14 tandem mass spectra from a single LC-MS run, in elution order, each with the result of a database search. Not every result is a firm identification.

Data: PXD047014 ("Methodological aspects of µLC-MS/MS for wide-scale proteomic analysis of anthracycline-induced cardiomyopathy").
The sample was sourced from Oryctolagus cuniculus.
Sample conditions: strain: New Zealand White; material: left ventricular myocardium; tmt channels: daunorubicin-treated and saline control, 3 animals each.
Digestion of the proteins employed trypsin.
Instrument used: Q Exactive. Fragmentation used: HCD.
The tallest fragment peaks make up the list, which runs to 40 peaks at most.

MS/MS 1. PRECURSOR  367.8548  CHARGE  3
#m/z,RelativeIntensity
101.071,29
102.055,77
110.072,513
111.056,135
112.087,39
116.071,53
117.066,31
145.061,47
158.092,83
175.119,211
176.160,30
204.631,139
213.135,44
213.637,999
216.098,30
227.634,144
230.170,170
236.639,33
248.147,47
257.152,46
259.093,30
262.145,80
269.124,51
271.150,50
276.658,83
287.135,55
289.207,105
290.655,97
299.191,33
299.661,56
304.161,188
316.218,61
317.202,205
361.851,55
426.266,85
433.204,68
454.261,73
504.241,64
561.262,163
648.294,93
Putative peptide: [+229.1629]-SHSGAEER
Match confidence: almost certain
Peak annotations:
ion	m/z
imm. E	102.06
imm. H	110.07
imm. R-NH3	112.09
internal SG-CO	117.07
internal SG	145.06
y1-NH3	158.09
y1	175.12
internal SGA	216.10
b2++	227.63
cleaved tag	230.17
internal EE	259.09
b3-H2O++	262.15
b3++	271.15
y2-NH3	287.14
a1	289.21
b4-H2O++	290.66
b4++	299.66
y2	304.16
b1	317.20
parent-H2O+++	361.85
a2	426.27
y3	433.20
b2	454.26
y4	504.24
y5	561.26
y6	648.29

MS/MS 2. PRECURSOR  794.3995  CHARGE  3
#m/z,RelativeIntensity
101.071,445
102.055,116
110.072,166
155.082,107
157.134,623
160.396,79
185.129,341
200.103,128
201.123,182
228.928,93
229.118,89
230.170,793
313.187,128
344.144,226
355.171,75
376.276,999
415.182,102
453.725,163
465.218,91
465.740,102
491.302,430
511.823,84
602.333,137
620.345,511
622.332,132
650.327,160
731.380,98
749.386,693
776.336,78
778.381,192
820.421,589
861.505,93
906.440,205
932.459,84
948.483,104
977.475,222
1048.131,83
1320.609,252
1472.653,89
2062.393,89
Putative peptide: ALQEAHQQALDDLQAEEDK[+229.1629]
Match confidence: almost certain
Peak annotations:
ion	m/z
imm. Q	101.07
imm. E	102.06
imm. H	110.07
a2	157.13
b2	185.13
internal QA	200.10
internal LD-CO	201.12
internal LD	229.12
cleaved tag	230.17
b3	313.19
internal LDD	344.14
y1	376.28
internal ALDD	415.18
b8++	453.73
internal AHQQ	465.22
y6-H2O++	465.74
y2	491.30
y3-H2O	602.33
y3	620.35
a6	622.33
b6	650.33
y4-H2O	731.38
y4	749.39
b7	778.38
y5	820.42
b8	906.44
y6	948.48
b9	977.48
b12	1320.61

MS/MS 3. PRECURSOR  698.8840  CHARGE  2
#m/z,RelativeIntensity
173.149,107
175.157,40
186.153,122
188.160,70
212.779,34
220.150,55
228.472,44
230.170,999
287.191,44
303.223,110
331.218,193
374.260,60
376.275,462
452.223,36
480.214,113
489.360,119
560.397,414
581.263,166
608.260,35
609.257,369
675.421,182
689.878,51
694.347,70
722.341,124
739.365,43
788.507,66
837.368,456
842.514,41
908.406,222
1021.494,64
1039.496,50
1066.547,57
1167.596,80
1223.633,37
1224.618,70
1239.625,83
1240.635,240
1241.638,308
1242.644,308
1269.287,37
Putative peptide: [+229.1629]-TC[+45.9877]EIDALK[+229.1629]
Match confidence: almost certain
Peak annotations:
ion	m/z
cleaved tag	230.17
a1	303.22
b1	331.22
y1	376.28
a2	452.22
b2	480.21
y2	489.36
y3	560.40
a3	581.26
b3	609.26
y4	675.42
parent-H2O++	689.88
a4	694.35
b4	722.34
y5	788.51
b5	837.37
b6	908.41
b7	1021.49
y7	1066.55

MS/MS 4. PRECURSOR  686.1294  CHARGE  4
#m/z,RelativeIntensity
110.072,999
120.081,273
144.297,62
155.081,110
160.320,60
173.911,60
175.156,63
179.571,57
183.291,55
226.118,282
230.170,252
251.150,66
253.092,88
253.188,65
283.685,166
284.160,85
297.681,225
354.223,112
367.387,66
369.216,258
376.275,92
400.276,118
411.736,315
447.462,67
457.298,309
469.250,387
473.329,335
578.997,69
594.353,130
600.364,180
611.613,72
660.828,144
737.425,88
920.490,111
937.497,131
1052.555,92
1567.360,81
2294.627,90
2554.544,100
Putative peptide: [+229.1629]-AVGHLDDLPGALSTLSDLHAH[+15.9949]K[+229.1629]
Match confidence: about even
Peak annotations:
ion	m/z
imm. H	110.07
internal PG	155.08
internal PGA	226.12
cleaved tag	230.17
internal HL	251.15
b4++	297.68
b5++	354.22
y4++	369.22
y1	376.28
b2	400.28
b6++	411.74
b3	457.30
b7++	469.25
b4	594.35
y3	600.36
y4	737.43
b7	937.50
y7	1052.56

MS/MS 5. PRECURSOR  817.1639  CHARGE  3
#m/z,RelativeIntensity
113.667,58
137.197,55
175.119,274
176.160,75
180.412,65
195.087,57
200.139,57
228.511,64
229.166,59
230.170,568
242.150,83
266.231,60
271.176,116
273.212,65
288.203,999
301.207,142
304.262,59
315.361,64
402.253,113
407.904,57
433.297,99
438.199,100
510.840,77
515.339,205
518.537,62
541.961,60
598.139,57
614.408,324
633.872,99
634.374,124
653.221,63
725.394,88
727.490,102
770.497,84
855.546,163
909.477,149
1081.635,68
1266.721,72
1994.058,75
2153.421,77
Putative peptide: [+229.1629]-ATLVLQIVDK[+229.1629]PSPPQDIR picked at isotope +1
Match confidence: almost certain
Peak annotations:
ion	m/z
y1	175.12
cleaved tag	230.17
internal LQ	242.15
y2-NH3	271.18
a1	273.21
y2	288.20
b1	301.21
b2	402.25
internal PPQD	438.20
b3	515.34
b4	614.41
y9++	633.87
y9++ 13C	634.37
y6	725.39
b5	727.49
b10++	770.50
b6	855.55
y8	909.48

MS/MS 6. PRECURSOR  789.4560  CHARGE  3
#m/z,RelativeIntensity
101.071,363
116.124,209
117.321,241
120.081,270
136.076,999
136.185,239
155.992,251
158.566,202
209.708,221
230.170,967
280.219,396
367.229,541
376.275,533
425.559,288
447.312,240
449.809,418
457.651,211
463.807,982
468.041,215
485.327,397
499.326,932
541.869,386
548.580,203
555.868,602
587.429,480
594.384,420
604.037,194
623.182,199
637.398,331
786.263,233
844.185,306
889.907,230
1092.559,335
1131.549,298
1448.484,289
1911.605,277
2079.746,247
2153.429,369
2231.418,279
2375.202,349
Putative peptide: [+229.1629]-K[+229.1629]PLEALYGYDYFAK[+229.1629] picked at isotope +1
Match confidence: almost certain
Peak annotations:
ion	m/z
imm. F	120.08
imm. Y	136.08
cleaved tag	230.17
y1	376.28
y2	447.31
b4++	463.81
b5++	499.33
b6++	555.87
b1	587.43
y3	594.38
b7++	637.40
y7	1092.56

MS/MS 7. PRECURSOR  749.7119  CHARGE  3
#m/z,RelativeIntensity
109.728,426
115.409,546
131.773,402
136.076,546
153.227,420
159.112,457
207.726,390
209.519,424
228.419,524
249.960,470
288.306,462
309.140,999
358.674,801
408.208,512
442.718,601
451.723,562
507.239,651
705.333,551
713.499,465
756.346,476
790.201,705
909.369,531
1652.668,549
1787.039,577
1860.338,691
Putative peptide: [+229.1629]-THC[+45.9877]VVSELIIGN[+0.9840]GYYFR
Match confidence: less likely
Peak annotations:
ion	m/z
imm. Y	136.08
b3++	309.14
b4++	358.67
b5++	408.21
b6-H2O++	442.72
b6++	451.72
b7-H2O++	507.24
y5	705.33

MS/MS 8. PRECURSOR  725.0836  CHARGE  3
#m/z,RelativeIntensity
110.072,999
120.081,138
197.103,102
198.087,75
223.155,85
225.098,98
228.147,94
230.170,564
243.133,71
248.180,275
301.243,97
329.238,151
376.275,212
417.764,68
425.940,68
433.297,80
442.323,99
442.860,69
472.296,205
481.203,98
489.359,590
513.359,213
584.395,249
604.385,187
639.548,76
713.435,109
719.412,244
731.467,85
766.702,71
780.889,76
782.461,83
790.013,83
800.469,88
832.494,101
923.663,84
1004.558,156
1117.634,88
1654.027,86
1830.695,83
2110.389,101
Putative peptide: [+229.1629]-VLAAFSEGLSHLDN[+0.9840]LK[+229.1629]
Match confidence: almost certain
Peak annotations:
ion	m/z
imm. H	110.07
imm. F	120.08
internal SH-CO	197.10
internal SH	225.10
cleaved tag	230.17
a1	301.24
b1	329.24
y1	376.28
b2	442.32
internal HLDN[+0.9840]	481.20
y2	489.36
b3	513.36
b4	584.40
y3	604.39
y4	719.41
b5	731.47
y5	832.49
b8	1004.56
b9	1117.63

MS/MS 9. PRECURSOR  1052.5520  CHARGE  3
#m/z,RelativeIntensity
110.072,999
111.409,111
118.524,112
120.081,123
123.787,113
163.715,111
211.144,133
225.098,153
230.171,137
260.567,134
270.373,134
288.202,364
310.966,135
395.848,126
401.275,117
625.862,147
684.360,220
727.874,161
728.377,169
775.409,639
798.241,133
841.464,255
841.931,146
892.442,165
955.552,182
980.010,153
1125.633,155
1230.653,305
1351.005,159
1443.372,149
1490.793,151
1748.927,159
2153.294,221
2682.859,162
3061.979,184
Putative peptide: [+229.1629]-VTGPEGALFEHSVETPLVTADPFQDLR picked at isotope +1
Match confidence: highly likely
Peak annotations:
ion	m/z
imm. H	110.07
imm. F	120.08
internal PL	211.14
internal HS	225.10
cleaved tag	230.17
y2	288.20
b11++	684.36
b12++	727.87
y13-NH3++	728.38
y6	775.41
b7	841.46
b14++	841.93
b10	1230.65

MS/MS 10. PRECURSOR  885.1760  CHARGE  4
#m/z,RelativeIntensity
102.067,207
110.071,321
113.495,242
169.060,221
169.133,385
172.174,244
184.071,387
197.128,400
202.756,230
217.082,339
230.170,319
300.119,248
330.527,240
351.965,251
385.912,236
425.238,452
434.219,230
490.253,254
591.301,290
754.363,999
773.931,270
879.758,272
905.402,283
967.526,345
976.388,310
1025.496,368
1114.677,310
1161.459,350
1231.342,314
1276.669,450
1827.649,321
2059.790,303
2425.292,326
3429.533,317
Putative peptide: [+229.1629]-METYC[+45.9877]NSGSTDTTPVIDAVTHALTAATPHTR picked at isotope +1
Match confidence: about even
Peak annotations:
ion	m/z
imm. H	110.07
cleaved tag	230.17
internal PVID	425.24
b2	490.25
b3	591.30
b4	754.36
y9	967.53
b8	1161.46
y12	1276.67

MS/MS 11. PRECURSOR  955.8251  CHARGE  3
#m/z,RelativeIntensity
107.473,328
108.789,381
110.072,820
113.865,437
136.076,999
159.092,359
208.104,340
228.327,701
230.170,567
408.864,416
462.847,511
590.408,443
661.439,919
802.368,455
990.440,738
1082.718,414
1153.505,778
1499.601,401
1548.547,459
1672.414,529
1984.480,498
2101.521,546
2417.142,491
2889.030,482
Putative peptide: [+229.1629]-DNLDDMGYIVENDVIMHALTK[+229.1629] picked at isotope +1
Match confidence: highly likely
Other possibilities: [+229.1629]-DNLDDMGYIVEN[+0.9840]DVIMHALTK[+229.1629] (less likely)
A deamidated peptide is hard to tell from a heavier isotope of the unmodified one.
Peak annotations (top candidate):
ion	m/z
imm. H	110.07
imm. Y	136.08
cleaved tag	230.17
y3	590.41
y4	661.44
b5	802.37
b7	990.44
b8	1153.51

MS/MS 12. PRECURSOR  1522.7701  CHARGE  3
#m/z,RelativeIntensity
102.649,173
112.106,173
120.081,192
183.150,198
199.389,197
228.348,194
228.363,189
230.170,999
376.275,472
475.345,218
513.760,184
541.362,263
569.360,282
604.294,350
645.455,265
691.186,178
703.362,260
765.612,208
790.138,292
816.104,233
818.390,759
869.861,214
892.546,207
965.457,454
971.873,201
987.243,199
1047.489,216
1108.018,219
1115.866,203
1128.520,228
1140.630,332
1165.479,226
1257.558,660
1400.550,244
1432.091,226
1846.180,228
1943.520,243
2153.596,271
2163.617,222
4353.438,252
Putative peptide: [+229.1629]-MNEVDFYEPFMDEPTPIPNK[+229.1629]PYTEEELVEFVK[+229.1629] picked at isotope +2
Match confidence: highly likely
Peak annotations:
ion	m/z
imm. F	120.08
cleaved tag	230.17
y1	376.28
y2	475.35
internal PNK[+229.1629]	569.36
b3	604.29
b4	703.36
b5	818.39
b6	965.46
b7	1128.52
y15++	1140.63
b8	1257.56

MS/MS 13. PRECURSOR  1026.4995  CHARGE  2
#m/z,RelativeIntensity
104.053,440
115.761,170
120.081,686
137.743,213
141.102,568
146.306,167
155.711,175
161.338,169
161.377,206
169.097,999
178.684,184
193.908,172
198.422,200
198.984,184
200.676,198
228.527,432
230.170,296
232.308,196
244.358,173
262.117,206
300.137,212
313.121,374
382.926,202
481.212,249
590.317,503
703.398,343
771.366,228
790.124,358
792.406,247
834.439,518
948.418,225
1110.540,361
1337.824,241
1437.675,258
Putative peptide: [+229.1629]-MTQIMFETFNVPAMY
Match confidence: more likely than not
Peak annotations:
ion	m/z
imm. M	104.05
imm. F	120.08
cleaved tag	230.17
internal PAM	300.14
y2	313.12
y4	481.21
b3	590.32
b4	703.40
b5	834.44
b7	1110.54

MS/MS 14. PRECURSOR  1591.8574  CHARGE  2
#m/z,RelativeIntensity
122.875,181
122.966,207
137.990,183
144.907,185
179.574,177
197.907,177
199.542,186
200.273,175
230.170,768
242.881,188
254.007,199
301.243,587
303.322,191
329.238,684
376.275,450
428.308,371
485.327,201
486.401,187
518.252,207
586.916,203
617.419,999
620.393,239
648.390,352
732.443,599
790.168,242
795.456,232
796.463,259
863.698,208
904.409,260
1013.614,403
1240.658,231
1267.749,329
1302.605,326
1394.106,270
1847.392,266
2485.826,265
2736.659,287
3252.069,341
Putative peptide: [+229.1629]-VVGYFVSGC[+45.9877]DPTIMGIGPVPAIN[+0.9840]GALK[+229.1629] picked at isotope +2
Match confidence: highly likely
Peak annotations:
ion	m/z
cleaved tag	230.17
a1	301.24
b1	329.24
y1	376.28
b2	428.31
b3	485.33
y4	617.42
a4	620.39
b4	648.39
y5	732.44
b5	795.46
b5 13C	796.46
y8	1013.61
b10	1302.61